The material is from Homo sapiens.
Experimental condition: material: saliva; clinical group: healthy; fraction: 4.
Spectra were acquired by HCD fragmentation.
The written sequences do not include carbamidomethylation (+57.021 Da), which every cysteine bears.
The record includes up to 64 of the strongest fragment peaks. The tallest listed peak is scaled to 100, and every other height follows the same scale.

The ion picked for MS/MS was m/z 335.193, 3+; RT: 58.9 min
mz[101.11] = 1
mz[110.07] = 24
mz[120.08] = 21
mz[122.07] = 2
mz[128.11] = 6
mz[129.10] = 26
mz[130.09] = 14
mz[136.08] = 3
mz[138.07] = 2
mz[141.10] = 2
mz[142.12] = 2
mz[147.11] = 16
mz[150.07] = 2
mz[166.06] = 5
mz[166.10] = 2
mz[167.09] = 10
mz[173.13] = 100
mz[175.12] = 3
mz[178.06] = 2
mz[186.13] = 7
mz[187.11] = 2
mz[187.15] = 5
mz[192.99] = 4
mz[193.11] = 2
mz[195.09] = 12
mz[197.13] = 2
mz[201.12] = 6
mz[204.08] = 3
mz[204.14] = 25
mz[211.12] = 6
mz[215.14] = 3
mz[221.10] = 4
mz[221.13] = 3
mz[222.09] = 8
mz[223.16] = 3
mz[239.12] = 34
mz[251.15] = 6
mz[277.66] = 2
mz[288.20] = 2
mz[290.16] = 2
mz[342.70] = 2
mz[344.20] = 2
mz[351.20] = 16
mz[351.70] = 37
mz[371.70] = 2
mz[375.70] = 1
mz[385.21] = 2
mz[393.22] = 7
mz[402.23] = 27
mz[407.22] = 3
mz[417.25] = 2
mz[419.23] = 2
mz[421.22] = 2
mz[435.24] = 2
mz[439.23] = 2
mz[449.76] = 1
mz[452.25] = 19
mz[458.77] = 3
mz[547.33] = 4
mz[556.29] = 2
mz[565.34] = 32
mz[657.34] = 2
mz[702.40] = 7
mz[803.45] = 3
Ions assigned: 147.11 is y1 | 204.14 is y2 | 351.20 is y3 | 452.25 is y4 | 565.34 is y5 | 702.40 is y6 | 351.70 is y6++ | 803.45 is y7 | 402.23 is y7++ | 458.77 is y8++ | 201.12 is b2 | 439.23 is b4 | 129.10 is y1-H2O | 130.09 is y1-NH3 | 186.13 is y2-H2O | 187.11 is y2-NH3 | 547.33 is y5-H2O | 342.70 is y6-H2O++ | 393.22 is y7-H2O++ | 449.76 is y8-H2O++ | 421.22 is b4-H2O | 173.13 is a2 | 187.15 is int(LT-CO) | 197.13 is int(LT-H2O) | 211.12 is int(TH-CO) | 215.14 is int(LT) | 221.10 is int(TH-H2O) | 223.16 is int(HL-CO) | 239.12 is int(TH) | 251.15 is int(HL) | 419.23 is int(LTFG) | 101.11 is imm K | 110.07 is imm H | 120.08 is imm F
Assignment: SLTHLTFGK
Estimated confidence: very strong, 99%
Mods: none; Calculated mass: 1002.5498 Da; Cleavages seen: 8 of 8; Source protein: Prohibitin 1 (PHB1, P35232); Protein positions: 169-177; Species: Homo sapiens; Measured neutral mass: 1002.557 Da